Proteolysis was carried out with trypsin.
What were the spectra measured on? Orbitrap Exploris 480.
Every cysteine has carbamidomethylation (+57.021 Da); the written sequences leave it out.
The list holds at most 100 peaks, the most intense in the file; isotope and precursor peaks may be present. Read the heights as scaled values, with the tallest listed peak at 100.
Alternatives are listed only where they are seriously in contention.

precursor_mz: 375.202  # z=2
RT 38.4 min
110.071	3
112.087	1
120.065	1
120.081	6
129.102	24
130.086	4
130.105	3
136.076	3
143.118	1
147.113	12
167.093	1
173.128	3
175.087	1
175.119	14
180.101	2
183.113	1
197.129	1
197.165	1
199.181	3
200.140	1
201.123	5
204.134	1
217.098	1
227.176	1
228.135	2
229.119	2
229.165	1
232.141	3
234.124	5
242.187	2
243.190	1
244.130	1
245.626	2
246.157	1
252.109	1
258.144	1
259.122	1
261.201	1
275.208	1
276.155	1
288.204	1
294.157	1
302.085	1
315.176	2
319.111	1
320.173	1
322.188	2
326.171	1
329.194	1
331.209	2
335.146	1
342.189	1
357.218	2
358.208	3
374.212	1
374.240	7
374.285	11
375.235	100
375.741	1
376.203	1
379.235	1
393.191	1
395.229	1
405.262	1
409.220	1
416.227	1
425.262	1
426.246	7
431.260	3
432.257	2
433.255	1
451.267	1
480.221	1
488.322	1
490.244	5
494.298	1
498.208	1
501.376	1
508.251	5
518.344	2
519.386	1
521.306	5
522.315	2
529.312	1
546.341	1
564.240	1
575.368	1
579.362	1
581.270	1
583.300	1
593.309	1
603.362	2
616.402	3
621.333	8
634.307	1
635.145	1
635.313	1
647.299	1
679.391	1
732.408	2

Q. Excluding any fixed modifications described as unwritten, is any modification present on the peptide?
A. Yes. Modification entry: oxidation on M5.

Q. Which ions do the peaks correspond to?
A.
y1+ +R 175.119
y2+ +A 246.157
y3+ +M[Oxidation] 393.191
y4+ +S 480.221
y5+ +I 593.309
b4+ 357.218
y3-CH4SO+ 329.194
y4-CH4SO+ 416.227
y5-CH4SO+ 529.312
a2+ 129.102
a3+ 242.187
Imm-R-NH3 112.087
a2+ 13C 130.105

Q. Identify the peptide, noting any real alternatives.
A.
- GVISM[Oxidation]AR: strong, 95%